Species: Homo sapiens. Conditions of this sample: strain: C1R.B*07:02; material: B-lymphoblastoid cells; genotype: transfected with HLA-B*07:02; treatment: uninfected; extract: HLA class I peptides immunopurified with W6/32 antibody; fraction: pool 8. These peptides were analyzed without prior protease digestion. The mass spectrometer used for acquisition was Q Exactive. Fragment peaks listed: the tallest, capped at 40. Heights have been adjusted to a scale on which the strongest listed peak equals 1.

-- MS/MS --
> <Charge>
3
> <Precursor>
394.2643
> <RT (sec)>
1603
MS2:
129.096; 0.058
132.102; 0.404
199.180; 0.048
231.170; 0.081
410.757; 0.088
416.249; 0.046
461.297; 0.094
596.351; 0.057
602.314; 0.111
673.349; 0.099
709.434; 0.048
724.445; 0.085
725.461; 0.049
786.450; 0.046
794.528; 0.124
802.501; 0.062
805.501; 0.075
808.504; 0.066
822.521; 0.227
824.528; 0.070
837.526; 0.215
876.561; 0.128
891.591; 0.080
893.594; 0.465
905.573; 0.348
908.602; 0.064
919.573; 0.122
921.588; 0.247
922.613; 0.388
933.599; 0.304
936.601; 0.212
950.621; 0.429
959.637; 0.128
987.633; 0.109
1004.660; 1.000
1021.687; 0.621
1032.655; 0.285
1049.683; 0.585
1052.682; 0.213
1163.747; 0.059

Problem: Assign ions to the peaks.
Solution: 132.102 y(1) +L, 231.170 y(2) +V, 1052.682 y(9), 596.351 b(5), 724.445 b(6) +K, 837.526 b(7) +L, 950.621 b(8) +I, 1049.683 b(9) +V, 410.757 b(7)-NH3++, 1032.655 b(9)-NH3, 922.613 a(8), 1021.687 a(9), 709.434 internal-PNQKKL

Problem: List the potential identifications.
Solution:
1. KPNQKKLIVL: almost certain, 98%

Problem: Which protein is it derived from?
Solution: Zinc finger CCHC domain-containing protein 7 (ZCCHC7, Q8N3Z6), residues 68 to 77.

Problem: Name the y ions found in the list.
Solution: y1, y2 and y9.

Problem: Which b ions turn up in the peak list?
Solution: b5, b6, b7, b8 and b9.

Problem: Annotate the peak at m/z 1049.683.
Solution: The annotation at m/z 1049.683 is b(9), which stands for the first 9 residues (KPNQKKLIV), charge 1+.